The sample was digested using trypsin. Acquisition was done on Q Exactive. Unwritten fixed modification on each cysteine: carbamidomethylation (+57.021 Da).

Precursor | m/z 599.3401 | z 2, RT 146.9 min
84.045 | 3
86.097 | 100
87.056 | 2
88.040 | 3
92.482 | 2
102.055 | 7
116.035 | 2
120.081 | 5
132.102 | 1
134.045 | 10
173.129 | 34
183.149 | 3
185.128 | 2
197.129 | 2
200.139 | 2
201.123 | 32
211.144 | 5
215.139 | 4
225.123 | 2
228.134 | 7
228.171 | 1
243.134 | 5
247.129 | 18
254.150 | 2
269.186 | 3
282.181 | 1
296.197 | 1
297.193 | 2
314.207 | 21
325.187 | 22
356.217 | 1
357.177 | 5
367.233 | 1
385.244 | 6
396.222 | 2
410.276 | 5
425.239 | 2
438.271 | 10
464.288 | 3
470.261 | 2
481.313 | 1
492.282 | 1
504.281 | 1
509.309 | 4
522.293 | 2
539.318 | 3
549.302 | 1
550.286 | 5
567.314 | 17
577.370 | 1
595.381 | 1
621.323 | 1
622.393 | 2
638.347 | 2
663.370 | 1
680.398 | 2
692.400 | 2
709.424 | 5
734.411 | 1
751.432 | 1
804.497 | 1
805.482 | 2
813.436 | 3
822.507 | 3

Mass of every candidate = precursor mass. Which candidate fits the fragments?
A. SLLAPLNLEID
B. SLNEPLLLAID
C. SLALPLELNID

Answer: A

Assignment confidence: confident
Identified fragments: 134.045 y1; 247.129 y2; 813.436 y7; 201.123 b2; 314.207 b3; 385.244 b4; 595.381 b6; 709.424 b7; 822.507 b8; 116.035 y1-H2O; 296.197 b3-H2O; 367.233 b4-H2O; 464.288 b5-H2O; 577.370 b6-H2O; 692.400 b7-NH3; 804.497 b8-H2O; 805.482 b8-NH3; 173.129 a2; 183.149 int PL-CO; 185.128 int LA; 200.139 int LN-CO; 211.144 int PL; 215.139 int LE-CO; 225.123 int LE-H2O; 228.134 int LN; 243.134 int LE; 282.181 int LAP; 325.187 int PLN; 356.217 int LEI; 357.177 int NLE; 396.222 int APLN; 438.271 int PLNL; 470.261 int LNLE; 567.314 int PLNLE; 680.398 int PLNLEI; 84.045 imm(E-H2O); 86.097 imm(L/I); 87.056 imm(N); 88.040 imm(D); 102.055 imm(E)